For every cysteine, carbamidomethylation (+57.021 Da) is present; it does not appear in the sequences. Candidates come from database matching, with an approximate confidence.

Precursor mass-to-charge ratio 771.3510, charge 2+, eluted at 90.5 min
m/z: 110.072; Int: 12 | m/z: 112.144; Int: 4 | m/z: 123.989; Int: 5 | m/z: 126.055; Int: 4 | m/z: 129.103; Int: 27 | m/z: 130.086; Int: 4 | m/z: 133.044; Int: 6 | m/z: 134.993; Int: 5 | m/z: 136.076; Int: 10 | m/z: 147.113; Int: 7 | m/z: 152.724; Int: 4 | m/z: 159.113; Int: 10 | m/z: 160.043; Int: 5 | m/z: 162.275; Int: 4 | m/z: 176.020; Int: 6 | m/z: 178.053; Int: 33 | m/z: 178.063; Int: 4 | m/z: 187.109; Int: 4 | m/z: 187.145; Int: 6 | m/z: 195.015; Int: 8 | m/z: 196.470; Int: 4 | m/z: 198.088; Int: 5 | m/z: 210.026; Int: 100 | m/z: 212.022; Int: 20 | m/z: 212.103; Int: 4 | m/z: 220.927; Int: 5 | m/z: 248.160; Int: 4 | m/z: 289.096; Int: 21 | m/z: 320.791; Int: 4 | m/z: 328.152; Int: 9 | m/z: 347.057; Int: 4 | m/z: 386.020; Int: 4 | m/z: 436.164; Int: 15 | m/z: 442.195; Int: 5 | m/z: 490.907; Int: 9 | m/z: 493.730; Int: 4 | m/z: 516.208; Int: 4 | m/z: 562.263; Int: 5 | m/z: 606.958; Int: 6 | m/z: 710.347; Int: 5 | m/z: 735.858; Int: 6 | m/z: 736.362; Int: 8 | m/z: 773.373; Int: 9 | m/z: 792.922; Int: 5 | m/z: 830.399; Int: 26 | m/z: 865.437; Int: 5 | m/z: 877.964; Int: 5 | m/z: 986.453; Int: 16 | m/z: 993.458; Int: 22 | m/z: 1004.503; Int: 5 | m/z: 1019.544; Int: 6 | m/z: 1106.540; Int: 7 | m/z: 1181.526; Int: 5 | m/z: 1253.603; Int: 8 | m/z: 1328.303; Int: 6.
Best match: CQFLYGPNVQCR - strong
Modified residues: only the fixed ones
Molecular formula: C66H100N20O19S2
Calculated mass: 1540.6915 Da
Mass error: -2.6 ppm
Bond coverage: 5 of 11
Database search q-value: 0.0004
Measured neutral mass: 1540.687 Da
Fragment matches:
773.37  y6
830.40  y7
993.46  y8
1106.54  y9
1253.60  y10
289.10  b2
436.16  b3
133.04  a1
136.08  immonium Y

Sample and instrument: The material is from Arabidopsis thaliana. Co-immunoprecipitation with tagged NEXT complex subunits (ZCCHC8A, ZCCHC8B, RBM7) and SERRATE from Arabidopsis flowers was used to identify interaction partners, compared with control IPs in wild-type Col-0. The study tests whether SERRATE recruits the nuclear exosome targeting complex to degrade primary miRNA precursors. Flowers ground in liquid nitrogen, lysed, anti-GFP or anti-FLAG magnetic microbead IP (μMACS), elution, trypsin digestion; nanoLC-MS/MS on EASY-nanoLC-1000 with Q Exactive Plus; Mascot/Proline, spectral counting. Cleaved with trypsin.